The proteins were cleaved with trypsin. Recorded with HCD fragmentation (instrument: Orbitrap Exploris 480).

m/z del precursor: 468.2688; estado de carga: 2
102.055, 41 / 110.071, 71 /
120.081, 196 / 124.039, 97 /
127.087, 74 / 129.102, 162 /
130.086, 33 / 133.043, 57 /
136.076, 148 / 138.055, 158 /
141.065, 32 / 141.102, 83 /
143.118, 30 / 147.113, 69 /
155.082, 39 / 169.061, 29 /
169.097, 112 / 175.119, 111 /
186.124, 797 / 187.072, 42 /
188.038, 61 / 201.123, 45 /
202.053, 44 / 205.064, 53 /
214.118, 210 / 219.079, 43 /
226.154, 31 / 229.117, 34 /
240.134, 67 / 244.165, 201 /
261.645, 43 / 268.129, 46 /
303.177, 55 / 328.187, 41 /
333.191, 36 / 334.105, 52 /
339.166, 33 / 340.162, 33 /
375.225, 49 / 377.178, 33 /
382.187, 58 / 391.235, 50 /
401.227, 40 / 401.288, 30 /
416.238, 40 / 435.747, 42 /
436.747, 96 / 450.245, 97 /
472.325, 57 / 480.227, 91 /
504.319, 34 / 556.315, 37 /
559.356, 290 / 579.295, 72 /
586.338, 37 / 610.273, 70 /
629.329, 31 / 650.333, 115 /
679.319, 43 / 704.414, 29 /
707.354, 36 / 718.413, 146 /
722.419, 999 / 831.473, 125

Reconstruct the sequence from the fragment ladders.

With m/z 468.2688 and charge 2+, the precursor has a neutral mass of 934.523 Da.

y series, read from the C-terminus, starting from water plus a proton (19.018):
y1 175.119: +156.101 = R
y3 401.288: +226.169 = perhaps L/I + L/I
y4 472.325: +71.037 = A
y5 559.356: +87.031 = S
y6 722.419: +163.063 = Y
What remains between the final y ion and the whole peptide (MH+)? 213.11 = a gap that fits G + R, or N + V (order open)

b ladder, starting at 1.007 for a proton, read from the N-terminus:
b2 214.118: +213.111 = a gap that fits G + R, or N + V (order open)
b3 377.178: +163.060 = Y

Partial sequence: [213.111]YSA[226.169]R.

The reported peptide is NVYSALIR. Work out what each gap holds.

The gap of 213.111 is NV, calculated 213.111.
The gap of 226.169 is LI, calculated 226.168.
The whole peptide comes to 934.524 Da, against 934.523 measured.

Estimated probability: 99%
Matched peaks: Imm-Y at 136.08 | y1 at 175.12 | a2 at 186.12 | b2 at 214.12 | b3 at 377.18 | y3 at 401.29 | y4 at 472.33 | y5 at 559.36 | y6-H2O at 704.41 | y6 at 722.42
Further peaks fit a co-eluting peptide: AM(ox)DVLFPK/2 at m/z 468.75, with y1 at 147.11 | b2 at 219.08 | y2 at 244.17 | b3 at 334.11 | y3 at 391.24 | y4 at 504.32 | y6 at 718.41